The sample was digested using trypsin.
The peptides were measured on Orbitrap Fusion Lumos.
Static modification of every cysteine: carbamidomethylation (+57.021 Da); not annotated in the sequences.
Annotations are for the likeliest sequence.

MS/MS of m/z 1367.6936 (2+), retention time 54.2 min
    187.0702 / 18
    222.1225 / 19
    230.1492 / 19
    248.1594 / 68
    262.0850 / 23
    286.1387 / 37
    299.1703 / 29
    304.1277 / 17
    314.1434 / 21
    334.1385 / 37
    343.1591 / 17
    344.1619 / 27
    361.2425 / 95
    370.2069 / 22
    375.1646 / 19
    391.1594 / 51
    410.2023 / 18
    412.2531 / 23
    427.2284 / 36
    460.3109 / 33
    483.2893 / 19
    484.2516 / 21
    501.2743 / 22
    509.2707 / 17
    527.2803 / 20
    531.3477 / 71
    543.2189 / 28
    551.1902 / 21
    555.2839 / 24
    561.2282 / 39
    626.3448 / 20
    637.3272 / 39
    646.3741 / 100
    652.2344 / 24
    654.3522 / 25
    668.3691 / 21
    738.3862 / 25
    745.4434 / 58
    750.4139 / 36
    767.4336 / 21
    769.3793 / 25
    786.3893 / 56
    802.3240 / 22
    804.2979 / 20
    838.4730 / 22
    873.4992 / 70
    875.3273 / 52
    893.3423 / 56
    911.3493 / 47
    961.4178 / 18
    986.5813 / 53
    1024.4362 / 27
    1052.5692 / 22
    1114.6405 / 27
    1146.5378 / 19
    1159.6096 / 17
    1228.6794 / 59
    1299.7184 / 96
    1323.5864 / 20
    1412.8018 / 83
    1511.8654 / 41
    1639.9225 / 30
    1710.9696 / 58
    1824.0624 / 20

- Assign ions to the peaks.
  248.1594 is y2; 361.2425 is y3; 460.3109 is y4; 531.3477 is y5; 646.3741 is y6; 745.4434 is y7; 873.4992 is y8; 986.5813 is y9; 1114.6405 is y10; 1228.6794 is y11; 1299.7184 is y12; 1412.8018 is y13; 1511.8654 is y14; 1639.9225 is y15; 1710.9696 is y16; 1824.0624 is y17; 187.0702 is b2; 334.1385 is b3; 391.1594 is b4; 551.1902 is b5; 652.2344 is b6; 911.3493 is b9; 1024.4362 is b10; 230.1492 is y2-H2O; 893.3423 is b9-H2O; 262.0850 is CT internal; 286.1387 is VDA internal; 299.1703 is AQV internal; 314.1434 is ANQ internal; 343.1591 is QVD internal; 370.2069 is QLQ internal; 412.2531 is IAQV internal; 427.2284 is IANQ internal; 484.2516 is NQLQ internal

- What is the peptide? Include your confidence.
  DAFGCTSTAIAQVIANQLQVDAVLTK [confident, 99%]

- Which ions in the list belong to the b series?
  b2, b3, b4, b5, b6, b9 and b10.

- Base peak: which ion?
  m/z: 646.3741 | Ion: y6 | Description: the last 6 residues (DAVLTK), charge 1+